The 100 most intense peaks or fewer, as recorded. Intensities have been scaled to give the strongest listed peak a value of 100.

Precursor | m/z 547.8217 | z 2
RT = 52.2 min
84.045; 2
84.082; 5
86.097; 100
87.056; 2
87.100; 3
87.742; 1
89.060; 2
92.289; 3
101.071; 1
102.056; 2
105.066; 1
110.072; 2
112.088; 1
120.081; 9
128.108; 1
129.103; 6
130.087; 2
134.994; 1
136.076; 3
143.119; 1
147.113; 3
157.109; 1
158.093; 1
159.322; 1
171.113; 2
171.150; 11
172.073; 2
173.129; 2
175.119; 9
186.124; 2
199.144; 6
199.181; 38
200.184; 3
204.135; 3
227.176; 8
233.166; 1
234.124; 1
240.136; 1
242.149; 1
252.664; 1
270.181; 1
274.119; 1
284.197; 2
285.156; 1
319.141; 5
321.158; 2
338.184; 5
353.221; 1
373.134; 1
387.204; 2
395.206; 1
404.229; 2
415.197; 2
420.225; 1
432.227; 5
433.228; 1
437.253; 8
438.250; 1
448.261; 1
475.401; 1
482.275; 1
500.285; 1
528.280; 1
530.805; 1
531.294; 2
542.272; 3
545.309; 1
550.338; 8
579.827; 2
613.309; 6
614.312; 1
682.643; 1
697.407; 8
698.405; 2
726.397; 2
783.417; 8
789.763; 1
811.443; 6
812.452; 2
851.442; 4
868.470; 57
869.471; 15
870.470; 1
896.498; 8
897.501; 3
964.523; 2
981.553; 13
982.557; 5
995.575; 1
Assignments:
  175.12 y1 +R
  338.18 y2 +Y
  437.25 y3 +V
  550.34 y4 +L
  697.41 y5 +F
  811.44 y6 +N
  868.47 y7 +G
  981.55 y8 +L
  227.18 b2 +IL
  284.20 b3 +G
  545.31 b5 +NF
  157.11 y1-H2O
  158.09 y1-NH3
  321.16 y2-NH3
  420.23 y3-NH3
  851.44 y7-NH3
  964.52 y8-NH3
  528.28 b5-NH3
  199.18 a2
  143.12 int. LG-CO
  171.11 int. LG
  172.07 int. GN
  285.16 int. LGN
  319.14 int. GNF
  432.23 int. LGNF
  86.10 immonium L/I
  87.06 immonium N
  112.09 immonium R-NH3
  120.08 immonium F
  136.08 immonium Y
  87.10 immonium L/I M+1
  200.18 a2 M+1
  433.23 int. LGNF M+1
  698.41 y5 M+1
  812.45 y6 M+1
  869.47 y7 M+1
  870.47 y7 M+2
  982.56 y8 M+1
Putative IDs:
  ILGNFLVYR, very strong
Modifications: none | Formula: C53H83N13O12 | Theoretical neutral mass: 1093.6284 Da | Share of listed intensity explained: 74% | Bonds covered: 8 of 8 | Protein match: Global transcription regulator FGP1 (FGP1, I1S5P3) | Taxon: Gibberella zeae | Stretches of unproven order: none

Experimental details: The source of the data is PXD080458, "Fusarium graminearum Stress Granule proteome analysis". Biological source: Fusarium graminearum. Sample conditions: extract: stress granule-enriched fraction. Enzymatic digestion was performed using trypsin. The experiment used Q Exactive as its mass spectrometer.